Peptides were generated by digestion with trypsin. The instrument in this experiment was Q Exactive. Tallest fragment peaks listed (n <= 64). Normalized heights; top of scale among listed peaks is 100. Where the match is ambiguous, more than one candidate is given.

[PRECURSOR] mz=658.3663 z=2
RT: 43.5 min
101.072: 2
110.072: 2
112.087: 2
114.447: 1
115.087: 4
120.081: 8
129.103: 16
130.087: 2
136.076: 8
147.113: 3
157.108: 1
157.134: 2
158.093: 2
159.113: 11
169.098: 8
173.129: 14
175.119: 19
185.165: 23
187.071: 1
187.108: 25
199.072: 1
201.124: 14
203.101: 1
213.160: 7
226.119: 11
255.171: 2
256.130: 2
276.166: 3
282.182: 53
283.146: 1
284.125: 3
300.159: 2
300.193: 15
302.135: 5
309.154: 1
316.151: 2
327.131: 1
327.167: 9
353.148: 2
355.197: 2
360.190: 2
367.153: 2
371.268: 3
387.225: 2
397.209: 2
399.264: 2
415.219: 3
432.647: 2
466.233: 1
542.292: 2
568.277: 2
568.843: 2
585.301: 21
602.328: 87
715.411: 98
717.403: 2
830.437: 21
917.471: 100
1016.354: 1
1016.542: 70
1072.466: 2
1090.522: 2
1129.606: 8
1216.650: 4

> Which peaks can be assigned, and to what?
mz,ion
175.12,y1+
276.17,y2+
602.33,y5+
715.41,y6+
830.44,y7+
917.47,y8+
1016.54,y9+
1216.65,y11+
187.11,b2+
300.19,b3+
399.26,b4+
157.11,y1-H2O+
158.09,y1-NH3+
360.19,y3-NH3+
585.30,y5-NH3+
169.10,b2-H2O+
282.18,b3-H2O+
159.11,a2+
371.27,a4+
173.13,internal SI-CO
185.17,internal IV-CO
201.12,internal SI
213.16,internal IV
226.12,internal PQ
284.13,internal VSD-H2O
302.14,internal VSD
309.15,internal PQT-H2O
316.15,internal SDI
327.17,internal PQT
387.23,internal SIVS
415.22,internal IVSD
101.07,imm. Q
112.09,imm. R-NH3

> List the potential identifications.
VSIVSDIPQTTR, secure